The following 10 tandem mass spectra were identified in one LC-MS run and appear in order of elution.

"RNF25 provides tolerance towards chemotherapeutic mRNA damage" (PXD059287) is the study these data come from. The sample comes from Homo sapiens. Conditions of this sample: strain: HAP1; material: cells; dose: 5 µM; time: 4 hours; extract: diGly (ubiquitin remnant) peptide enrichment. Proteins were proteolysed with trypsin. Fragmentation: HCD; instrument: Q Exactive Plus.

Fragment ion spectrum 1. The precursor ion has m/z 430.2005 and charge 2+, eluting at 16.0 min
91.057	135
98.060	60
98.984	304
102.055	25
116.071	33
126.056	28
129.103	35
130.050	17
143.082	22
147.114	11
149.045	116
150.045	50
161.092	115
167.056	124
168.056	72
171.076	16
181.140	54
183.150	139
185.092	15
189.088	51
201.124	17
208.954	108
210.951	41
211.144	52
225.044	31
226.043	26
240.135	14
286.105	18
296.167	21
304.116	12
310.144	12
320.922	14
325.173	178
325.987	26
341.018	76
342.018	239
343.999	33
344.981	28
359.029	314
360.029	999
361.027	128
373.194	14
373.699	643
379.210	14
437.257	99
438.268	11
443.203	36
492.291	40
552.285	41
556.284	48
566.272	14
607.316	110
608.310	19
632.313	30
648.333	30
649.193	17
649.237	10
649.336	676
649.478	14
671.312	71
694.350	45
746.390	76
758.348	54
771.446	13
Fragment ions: y1+ = 181.140, y2+ = 296.167, y3+ = 443.203, y4+ = 556.284, y5+ = 671.312, y6+ = 758.348, b2+ = 189.088, b3+ = 304.116, y4-CH4SO+ = 492.291, y5-CH4SO+ = 607.316, y6-CH4SO+ = 694.350, b2-H2O+ = 171.076, b3-H2O+ = 286.105, a2+ = 161.092
Possible sequences:
  TSDLM[Oxidation]DR[Label:13C(6)] - strong
Chemical formula: C26[13C]6H56N10O15S
Monoisotopic mass: 858.3849 Da
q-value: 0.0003

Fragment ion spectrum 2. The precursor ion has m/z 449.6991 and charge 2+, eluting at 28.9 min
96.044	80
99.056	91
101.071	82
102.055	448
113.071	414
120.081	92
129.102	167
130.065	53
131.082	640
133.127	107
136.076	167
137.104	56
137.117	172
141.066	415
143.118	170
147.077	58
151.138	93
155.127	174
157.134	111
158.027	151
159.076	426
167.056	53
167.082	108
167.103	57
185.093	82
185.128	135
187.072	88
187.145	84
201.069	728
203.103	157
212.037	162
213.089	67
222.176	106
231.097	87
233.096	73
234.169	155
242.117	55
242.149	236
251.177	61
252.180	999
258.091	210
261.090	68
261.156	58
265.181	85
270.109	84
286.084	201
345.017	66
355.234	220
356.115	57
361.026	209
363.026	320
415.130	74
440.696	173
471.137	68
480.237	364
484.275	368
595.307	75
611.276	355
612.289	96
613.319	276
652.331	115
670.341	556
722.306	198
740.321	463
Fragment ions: y1+ = 155.127, y2+ = 252.180, y3+ = 480.237, y4+ = 611.276, y5+ = 740.321, b2+ = 159.076, y1-H2O+ = 137.117, y2-H2O+ = 234.169, y5-H2O+ = 722.306, b2-H2O+ = 141.066, b3-H2O+ = 270.109, a2+ = 131.082, parent-H2O++ = 440.696, immonium E = 102.055
Possible sequences:
  GTEMC[+125.0477]PK[+8.0142] - strong

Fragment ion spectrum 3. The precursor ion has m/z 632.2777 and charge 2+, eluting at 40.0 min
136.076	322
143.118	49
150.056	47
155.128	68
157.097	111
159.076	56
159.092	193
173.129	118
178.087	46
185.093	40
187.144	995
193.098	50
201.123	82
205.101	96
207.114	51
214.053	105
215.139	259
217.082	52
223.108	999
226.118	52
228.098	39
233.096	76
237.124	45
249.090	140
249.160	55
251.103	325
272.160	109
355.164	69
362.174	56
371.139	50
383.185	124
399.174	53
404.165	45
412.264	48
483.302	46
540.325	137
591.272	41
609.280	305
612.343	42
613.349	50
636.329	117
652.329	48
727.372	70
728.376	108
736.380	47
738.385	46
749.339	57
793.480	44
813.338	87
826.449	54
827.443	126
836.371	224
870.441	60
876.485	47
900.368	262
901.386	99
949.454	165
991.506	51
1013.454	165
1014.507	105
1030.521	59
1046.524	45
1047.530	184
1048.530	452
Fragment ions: y1+ = 155.128, y2+ = 383.185, y4+ = 609.280, y6+ = 813.338, y7+ = 900.368, y8+ = 1013.454, b2+ = 251.103, y4-H2O+ = 591.272, y6-CH4SO+ = 749.339, y7-CH4SO+ = 836.371, y8-CH4SO+ = 949.454, b2-H2O+ = 233.096, a2+ = 223.108, immonium Y = 136.076
Possible sequences:
  SYLSGM[+15.9949]PEC[+125.0477]K[+8.0142] - strong

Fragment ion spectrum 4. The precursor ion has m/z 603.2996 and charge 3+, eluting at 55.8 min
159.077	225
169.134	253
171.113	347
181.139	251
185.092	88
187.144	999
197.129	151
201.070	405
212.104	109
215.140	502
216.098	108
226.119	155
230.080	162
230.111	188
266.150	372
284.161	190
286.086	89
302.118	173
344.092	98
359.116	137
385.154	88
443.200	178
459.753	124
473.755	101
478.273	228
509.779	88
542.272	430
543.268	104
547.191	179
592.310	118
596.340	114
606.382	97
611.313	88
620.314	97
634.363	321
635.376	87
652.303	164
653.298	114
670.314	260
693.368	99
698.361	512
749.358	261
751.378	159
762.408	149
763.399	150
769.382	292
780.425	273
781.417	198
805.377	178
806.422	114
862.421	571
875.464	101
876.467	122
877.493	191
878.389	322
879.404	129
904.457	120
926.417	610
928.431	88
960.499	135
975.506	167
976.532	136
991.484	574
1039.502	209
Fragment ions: y1+ = 181.139, y3+ = 443.200, y4+ = 542.272, y6+ = 698.361, y7+ = 926.417, y8+ = 1039.502, b3+ = 230.111, b7+ = 670.314, b8+ = 769.382, y4-CH4SO+ = 478.273, y6-CH4SO+ = 634.363, y7-CH4SO+ = 862.421, y8-CH4SO+ = 975.506, b3-H2O+ = 212.104, b7-H2O+ = 652.303, b8-H2O+ = 751.378, internal-AGP = 226.119, internal-C[+125.0477]GV = 385.154
Possible sequences:
  TAGPQSQVLC[+125.0477]GVVM[+15.9949]DR[+6.0201] - strong

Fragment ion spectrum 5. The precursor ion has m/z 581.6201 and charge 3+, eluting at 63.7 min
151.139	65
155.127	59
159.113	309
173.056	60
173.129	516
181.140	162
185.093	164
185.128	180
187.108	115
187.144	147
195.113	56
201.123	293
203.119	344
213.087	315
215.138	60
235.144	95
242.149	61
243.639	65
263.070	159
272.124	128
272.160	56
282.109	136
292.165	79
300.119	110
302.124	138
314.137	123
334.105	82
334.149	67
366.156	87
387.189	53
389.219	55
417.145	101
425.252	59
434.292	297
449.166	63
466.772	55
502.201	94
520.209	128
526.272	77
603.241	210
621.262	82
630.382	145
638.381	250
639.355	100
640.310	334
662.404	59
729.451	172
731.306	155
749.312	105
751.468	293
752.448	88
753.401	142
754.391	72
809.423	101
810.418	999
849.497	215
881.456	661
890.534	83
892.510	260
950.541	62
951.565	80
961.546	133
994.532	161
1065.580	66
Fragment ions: y1+ = 185.128, y3+ = 526.272, y4+ = 640.310, y5+ = 753.401, y6+ = 810.418, y7+ = 881.456, y8+ = 994.532, b2+ = 187.108, b3+ = 334.149, b4+ = 449.166, b5+ = 520.209, b6+ = 621.262, b7+ = 749.312, b5-H2O+ = 502.201, b6-H2O+ = 603.241, b7-H2O+ = 731.306, a2+ = 159.113, internal-IAG = 242.149, internal-M[+15.9949]DA = 334.105
Possible sequences:
  SVM[+15.9949]DATQIAGLNC[+125.0477]LR[+10.0083] - strong

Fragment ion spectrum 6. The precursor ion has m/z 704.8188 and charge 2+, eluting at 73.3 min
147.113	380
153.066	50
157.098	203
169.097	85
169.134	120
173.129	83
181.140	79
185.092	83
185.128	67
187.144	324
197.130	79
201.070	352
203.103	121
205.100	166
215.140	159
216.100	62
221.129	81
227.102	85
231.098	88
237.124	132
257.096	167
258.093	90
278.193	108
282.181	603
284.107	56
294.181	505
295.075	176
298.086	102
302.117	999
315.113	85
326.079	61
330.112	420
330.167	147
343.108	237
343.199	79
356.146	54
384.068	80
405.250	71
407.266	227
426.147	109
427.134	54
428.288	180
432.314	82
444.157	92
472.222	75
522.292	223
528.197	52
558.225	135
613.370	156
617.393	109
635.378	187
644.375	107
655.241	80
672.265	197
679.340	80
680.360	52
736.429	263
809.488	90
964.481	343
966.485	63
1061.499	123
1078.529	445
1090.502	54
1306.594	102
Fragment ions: y1+ = 147.113, y2+ = 294.181, y3+ = 407.266, y4+ = 522.292, y5+ = 635.378, y6+ = 736.429, y7+ = 964.481, y8+ = 1078.529, y9+ = 1306.594, b2+ = 330.112, b3+ = 444.157, y8-NH3+ = 1061.499, b3-H2O+ = 426.147, b3-NH3+ = 427.134, a2+ = 302.117, internal-TL-CO = 187.144, internal-TL-H2O = 197.130, internal-TL = 215.140, internal-C[+125.0477]N-CO = 315.113, internal-TLD = 330.167, internal-C[+125.0477]N = 343.108, internal-C[+125.0477]TLD = 558.225
Possible sequences:
  TC[+125.0477]NC[+125.0477]TLDIFK as its M+1 isotope - strong

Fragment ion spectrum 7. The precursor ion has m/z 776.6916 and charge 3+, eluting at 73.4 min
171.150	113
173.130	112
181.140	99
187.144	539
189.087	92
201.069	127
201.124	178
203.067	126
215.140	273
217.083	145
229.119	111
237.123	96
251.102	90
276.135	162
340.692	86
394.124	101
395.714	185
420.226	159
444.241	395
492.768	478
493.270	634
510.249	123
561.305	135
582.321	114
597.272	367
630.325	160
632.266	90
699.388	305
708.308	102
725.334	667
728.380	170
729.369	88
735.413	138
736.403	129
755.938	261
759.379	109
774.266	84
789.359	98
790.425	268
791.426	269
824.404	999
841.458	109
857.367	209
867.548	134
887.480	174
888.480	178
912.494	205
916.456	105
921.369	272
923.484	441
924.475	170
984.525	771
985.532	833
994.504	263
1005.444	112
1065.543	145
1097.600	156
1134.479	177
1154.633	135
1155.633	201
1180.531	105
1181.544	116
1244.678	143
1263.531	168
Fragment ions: y1+ = 181.140, y3+ = 510.249, y4+ = 597.272, y5+ = 725.334, y6+ = 824.404, y7+ = 923.484, y8+ = 994.504, y9+ = 1065.543, b2+ = 215.140, b5+ = 561.305, b6+ = 789.359, b8+ = 1005.444, b9+ = 1134.479, b10+ = 1263.531, y5-NH3+ = 708.308, a2+ = 187.144
Possible sequences:
  TLFQAC[+125.0477]TDEEAAVVQSC[+125.0477]TR[+6.0201] - strong

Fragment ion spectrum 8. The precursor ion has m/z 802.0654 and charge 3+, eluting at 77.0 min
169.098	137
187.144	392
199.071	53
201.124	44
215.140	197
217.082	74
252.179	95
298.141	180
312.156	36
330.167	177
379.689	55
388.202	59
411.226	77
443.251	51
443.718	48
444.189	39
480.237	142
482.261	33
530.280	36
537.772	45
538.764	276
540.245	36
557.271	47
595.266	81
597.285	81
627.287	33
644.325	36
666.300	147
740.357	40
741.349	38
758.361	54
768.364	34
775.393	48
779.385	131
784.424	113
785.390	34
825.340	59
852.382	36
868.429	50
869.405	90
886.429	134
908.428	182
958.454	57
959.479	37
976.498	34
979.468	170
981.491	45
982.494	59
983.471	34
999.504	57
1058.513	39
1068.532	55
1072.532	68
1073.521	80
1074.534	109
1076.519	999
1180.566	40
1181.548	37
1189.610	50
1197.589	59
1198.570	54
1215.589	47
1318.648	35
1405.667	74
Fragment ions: y2+ = 252.179, y3+ = 480.237, y4+ = 595.266, y5+ = 666.300, y6+ = 779.385, y7+ = 908.428, y8+ = 979.468, y9+ = 1076.519, y9++ = 538.764, y10+ = 1189.610, y11+ = 1318.648, y12+ = 1405.667, b2+ = 215.140, b3+ = 330.167, b4+ = 443.251, b5+ = 530.280, b6+ = 644.325, b7+ = 758.361, b8+ = 886.429, b9+ = 999.504, b11+ = 1215.589, y9-H2O+ = 1058.513, b3-H2O+ = 312.156, b7-H2O+ = 740.357, b7-NH3+ = 741.349, b8-NH3+ = 869.405, b9-NH3+ = 982.494, b10-H2O+ = 1068.532, b11-H2O+ = 1197.589, b11-NH3+ = 1198.570, a2+ = 187.144, internal-PA = 169.098, internal-SE-H2O = 199.071, internal-LS = 201.124, internal-SE = 217.082, internal-PAE = 298.141, internal-EIPA = 411.226, internal-PAELA = 482.261, internal-PAELAD = 597.285
Possible sequences:
  TLDLSNNQLSEIPAELADC[+125.0477]PK[+8.0142] - strong

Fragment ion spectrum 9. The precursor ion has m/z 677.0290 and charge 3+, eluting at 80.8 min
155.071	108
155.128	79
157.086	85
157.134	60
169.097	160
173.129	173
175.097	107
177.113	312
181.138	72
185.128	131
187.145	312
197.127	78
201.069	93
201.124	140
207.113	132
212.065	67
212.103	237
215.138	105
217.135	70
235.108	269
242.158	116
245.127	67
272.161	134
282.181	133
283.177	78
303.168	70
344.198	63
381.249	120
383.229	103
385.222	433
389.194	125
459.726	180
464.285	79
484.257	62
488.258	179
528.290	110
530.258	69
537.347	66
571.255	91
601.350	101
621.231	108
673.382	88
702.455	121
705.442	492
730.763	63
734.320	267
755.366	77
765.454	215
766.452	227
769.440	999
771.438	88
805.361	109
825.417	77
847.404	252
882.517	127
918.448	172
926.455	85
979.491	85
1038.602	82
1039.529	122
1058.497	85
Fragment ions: y1+ = 155.128, y2+ = 242.158, y3+ = 389.194, y4+ = 488.258, y5+ = 601.350, y7+ = 769.440, y7++ = 385.222, y8+ = 882.517, b2+ = 235.108, b6+ = 734.320, b7+ = 847.404, b8+ = 918.448, y5-CH4SO+ = 537.347, y7-CH4SO+ = 705.442, b10-H2O+ = 1058.497, a2+ = 207.113, internal-SAL = 272.161, internal-ALP = 282.181, internal-PALV = 381.249, internal-PALVM[+15.9949] = 528.290
Possible sequences:
  YAIC[+125.0477]SALAASALPALVM[+15.9949]SK[+8.0142] - strong

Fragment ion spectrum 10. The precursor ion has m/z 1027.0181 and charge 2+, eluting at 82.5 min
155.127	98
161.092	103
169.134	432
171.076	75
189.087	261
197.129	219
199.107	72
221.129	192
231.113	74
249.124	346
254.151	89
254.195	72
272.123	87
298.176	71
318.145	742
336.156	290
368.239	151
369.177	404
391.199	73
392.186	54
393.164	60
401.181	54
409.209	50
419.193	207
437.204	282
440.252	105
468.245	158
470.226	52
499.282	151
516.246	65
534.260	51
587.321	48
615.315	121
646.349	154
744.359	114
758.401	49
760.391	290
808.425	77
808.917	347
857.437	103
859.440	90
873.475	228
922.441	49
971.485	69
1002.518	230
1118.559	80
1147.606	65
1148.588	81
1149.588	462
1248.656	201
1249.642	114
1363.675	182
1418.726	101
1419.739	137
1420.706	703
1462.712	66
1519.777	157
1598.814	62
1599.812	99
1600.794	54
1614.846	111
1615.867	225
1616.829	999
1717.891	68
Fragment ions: y1+ = 155.127, y2+ = 254.195, y3+ = 368.239, y4+ = 499.282, y5+ = 646.349, y6+ = 760.391, y7+ = 873.475, y8+ = 1002.518, y9+ = 1149.588, y10+ = 1248.656, y11+ = 1363.675, y12+ = 1420.706, y13+ = 1519.777, y14+ = 1616.829, y14++ = 808.917, y15++ = 859.440, b2+ = 189.087, b3+ = 336.156, b4+ = 437.204, b5+ = 534.260, y14-H2O+ = 1598.814, y14-NH3+ = 1599.812, b2-H2O+ = 171.076, b3-H2O+ = 318.145, b4-H2O+ = 419.193, b5-H2O+ = 516.246, b6-H2O+ = 615.315, a2+ = 161.092, a4+ = 409.209, internal-PV-CO = 169.134, internal-PV = 197.129, internal-TP = 199.107, internal-FT-CO = 221.129, internal-FT-H2O = 231.113, internal-FT = 249.124, internal-PVG = 254.151, internal-VGD = 272.123, internal-TPV = 298.176, internal-PVGD = 369.177, internal-PVGDV = 468.245
Possible sequences:
  TSFTPVGDVFELNFMNVK[Label:13C(6)15N(2)] - very strong
Chemical formula: C88[13C]6H141N19[15N]2O28S
Monoisotopic mass: 2052.0118 Da
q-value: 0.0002